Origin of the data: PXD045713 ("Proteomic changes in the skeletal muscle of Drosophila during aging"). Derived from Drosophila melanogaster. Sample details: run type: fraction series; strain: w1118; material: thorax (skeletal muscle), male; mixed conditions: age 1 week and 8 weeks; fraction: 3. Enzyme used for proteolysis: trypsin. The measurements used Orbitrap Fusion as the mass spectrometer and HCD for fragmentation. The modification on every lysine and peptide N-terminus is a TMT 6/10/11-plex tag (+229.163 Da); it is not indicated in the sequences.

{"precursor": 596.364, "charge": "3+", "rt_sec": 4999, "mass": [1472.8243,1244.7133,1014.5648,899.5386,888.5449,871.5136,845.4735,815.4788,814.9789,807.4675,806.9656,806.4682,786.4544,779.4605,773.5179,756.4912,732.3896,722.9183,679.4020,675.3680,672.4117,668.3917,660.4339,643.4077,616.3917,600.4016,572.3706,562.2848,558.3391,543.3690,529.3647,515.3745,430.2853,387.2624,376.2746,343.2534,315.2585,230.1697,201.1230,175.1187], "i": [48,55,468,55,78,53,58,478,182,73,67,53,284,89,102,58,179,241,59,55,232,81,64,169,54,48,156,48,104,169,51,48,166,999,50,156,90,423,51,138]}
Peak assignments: 175.12: y1, 660.43: y4, 773.52: y5, 387.26: y5 2+, 888.54: y6, 558.34: y8 2+, 1244.71: y9, 679.40: y10 2+, 722.92: y11 2+, 343.25: b1, 430.29: b2, 543.37: b3, 672.41: b4, 786.45: b5, 899.54: b6, 1014.56: b7, 572.37: y3-NH3, 643.41: y4-NH3, 756.49: y5-NH3, 871.51: y6-NH3, 315.26: a1, 515.37: a3, 201.12: internal SI, 230.17: tag ion
Proposed sequence: LSIENLDLAGKR
Match probability: 0.99
Next best: none close
Formula: C73[13C]8H141N19[15N]2O23; Calculated monoisotopic mass: 1786.0718 Da; Matched intensity: 73%; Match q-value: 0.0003; Protein: Phosphoglycerate kinase (Pgk, Q01604); Taxon: Drosophila melanogaster; Measured neutral mass: 1786.070 Da